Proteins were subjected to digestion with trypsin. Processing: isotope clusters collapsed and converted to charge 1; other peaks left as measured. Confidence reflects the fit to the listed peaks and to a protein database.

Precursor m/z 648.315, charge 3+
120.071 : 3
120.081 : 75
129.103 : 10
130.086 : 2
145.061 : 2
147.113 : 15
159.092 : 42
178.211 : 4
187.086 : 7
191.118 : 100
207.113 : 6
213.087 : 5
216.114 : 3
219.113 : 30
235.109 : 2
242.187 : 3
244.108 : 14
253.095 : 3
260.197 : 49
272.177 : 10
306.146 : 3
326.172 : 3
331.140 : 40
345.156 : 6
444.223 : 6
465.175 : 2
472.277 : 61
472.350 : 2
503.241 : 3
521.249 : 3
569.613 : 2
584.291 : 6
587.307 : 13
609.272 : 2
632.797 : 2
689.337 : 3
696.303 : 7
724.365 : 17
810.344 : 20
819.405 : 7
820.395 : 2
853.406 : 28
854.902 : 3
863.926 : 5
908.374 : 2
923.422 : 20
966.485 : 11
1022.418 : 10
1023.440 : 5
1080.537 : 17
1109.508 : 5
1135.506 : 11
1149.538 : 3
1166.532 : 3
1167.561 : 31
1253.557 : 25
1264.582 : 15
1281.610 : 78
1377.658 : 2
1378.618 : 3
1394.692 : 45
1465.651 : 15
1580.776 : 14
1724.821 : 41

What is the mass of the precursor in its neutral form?
In daltons, 1941.923, from (m/z − 1.00728) × 3.

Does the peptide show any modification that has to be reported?
No, nothing to report.

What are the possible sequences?
#1 AFSGWINSNLEHDPDLK - 99%

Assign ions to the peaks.
147.113	y1
260.197	y2
472.277	y4
587.307	y5
724.365	y6
853.406	y7
966.485	y8
1080.537	y9
1167.561	y10
584.291	y10^2
1281.610	y11
1394.692	y12
1580.776	y13
819.405	y14^2
1724.821	y15
219.113	b2
306.146	b3
129.103	y1-H2O
130.086	y1-NH3
242.187	y2-H2O
1264.582	y11-NH3
632.797	y11-NH3^2
1377.658	y12-NH3
689.337	y12-NH3^2
345.156	b4-H2O
191.118	a2
145.061	int. SG
207.113	int. FS-CO
213.087	int. DP
216.114	int. GW-CO
235.109	int. FS
244.108	int. GW
253.095	int. HD
326.172	int. PDL
331.140	int. SGW
444.223	int. SGWI
465.175	int. HDPD
120.081	immonium F
159.092	immonium W

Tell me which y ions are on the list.
y1, y2, y4, y5, y6, y7, y8, y9, y10, y11, y12, y13, y14 and y15.